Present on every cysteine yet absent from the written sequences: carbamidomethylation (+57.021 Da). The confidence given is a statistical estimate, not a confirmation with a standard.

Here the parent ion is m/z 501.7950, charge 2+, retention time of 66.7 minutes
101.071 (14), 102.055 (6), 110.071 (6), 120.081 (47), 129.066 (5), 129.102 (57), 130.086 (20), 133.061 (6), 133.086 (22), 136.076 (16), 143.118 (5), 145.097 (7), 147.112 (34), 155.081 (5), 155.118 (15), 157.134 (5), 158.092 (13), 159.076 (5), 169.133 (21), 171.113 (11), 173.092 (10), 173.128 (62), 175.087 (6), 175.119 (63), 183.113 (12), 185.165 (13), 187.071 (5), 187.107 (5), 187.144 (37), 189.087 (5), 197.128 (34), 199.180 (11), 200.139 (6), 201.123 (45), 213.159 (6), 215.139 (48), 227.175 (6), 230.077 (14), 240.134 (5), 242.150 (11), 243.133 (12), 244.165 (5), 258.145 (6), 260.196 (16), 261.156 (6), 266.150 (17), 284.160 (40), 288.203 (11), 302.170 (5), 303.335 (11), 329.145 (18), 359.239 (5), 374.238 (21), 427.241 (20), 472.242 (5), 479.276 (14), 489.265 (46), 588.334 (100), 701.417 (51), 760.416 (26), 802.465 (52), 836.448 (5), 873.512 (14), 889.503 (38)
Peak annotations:
588.33  y5
173.13  a2
129.10  y1-H2O
802.47  y7
701.42  y6
215.14  internal-TL
489.27  y4
201.12  b2
284.16  b3-H2O
889.50  y8
187.14  internal-TL-CO
197.13  internal-TL-H2O
147.11  y1
374.24  y3
130.09  y1-NH3
329.15  internal-VDN
260.20  y2
230.08  internal-DN
185.17  internal-LV-CO
183.11  b2-H2O
213.16  internal-LV
189.09  internal-ST
302.17  b3
472.24  y4-NH3
Top candidate: LSTLVDNIK (99%)
PTMs: none | Elemental formula: C44H79N11O15 | Calculated monoisotopic mass: 1001.5757 Da | Error: -0.3 ppm | Explained intensity: 61% | Bond coverage: 8 of 8 | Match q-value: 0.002 | Source protein: Matrilin-3 (MATN3, A0A2B4SV97) | Organism: Stylophora pistillata | Measured neutral mass: 1001.575 Da | Residues the ladder does not order: none

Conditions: The digesting enzyme was trypsin. Measurements were performed with Q Exactive HF as the instrument.